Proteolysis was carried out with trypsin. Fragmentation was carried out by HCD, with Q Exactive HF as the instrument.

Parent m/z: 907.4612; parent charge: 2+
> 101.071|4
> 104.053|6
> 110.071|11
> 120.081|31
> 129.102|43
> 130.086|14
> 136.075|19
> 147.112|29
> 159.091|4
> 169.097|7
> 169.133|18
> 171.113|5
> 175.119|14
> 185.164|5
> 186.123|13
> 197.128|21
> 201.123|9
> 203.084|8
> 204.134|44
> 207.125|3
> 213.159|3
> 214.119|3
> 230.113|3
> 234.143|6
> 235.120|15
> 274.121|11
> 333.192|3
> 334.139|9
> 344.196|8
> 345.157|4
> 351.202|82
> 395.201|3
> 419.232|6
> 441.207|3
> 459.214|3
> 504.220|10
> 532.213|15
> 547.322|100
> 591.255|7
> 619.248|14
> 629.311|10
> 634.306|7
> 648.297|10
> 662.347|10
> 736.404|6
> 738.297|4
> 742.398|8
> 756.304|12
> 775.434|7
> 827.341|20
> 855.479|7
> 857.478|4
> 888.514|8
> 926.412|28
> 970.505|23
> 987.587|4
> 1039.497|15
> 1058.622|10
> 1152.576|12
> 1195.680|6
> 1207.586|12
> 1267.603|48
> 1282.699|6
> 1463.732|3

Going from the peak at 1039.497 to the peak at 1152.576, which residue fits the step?
A residue mass of 113.084, that of leucine or isoleucine (L/I), matches the observed gap of 113.079.

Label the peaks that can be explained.
  101.071 imm Q
  110.071 imm H
  120.081 imm F
  129.102 y1-H2O
  130.086 y1-NH3
  147.112 y1
  169.133 int. PV-CO
  171.113 int. AV
  185.164 int. VI-CO
  186.123 y2-H2O
  197.128 int. PV
  204.134 y2
  207.125 int. PH-CO
  213.159 int. VI
  235.120 int. PH
  333.192 y3-H2O
  344.196 int. PVF
  351.202 y3
  395.201 int. SHAV
  504.220 a5
  532.213 b5
  547.322 y5
  591.255 a6
  619.248 b6
  629.311 int. PHSHAV
  634.306 b12++
  662.347 y6
  738.297 b7-H2O
  756.304 b7
  775.434 y7
  827.341 b8
  888.514 y8
  926.412 b9
  987.587 y9
  1039.497 b10
  1058.622 y10
  1152.576 b11
  1195.680 y11
  1267.603 b12
  1463.732 b14

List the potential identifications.
1. (-17.03)-QADPHSHAVILDPVFGK	99%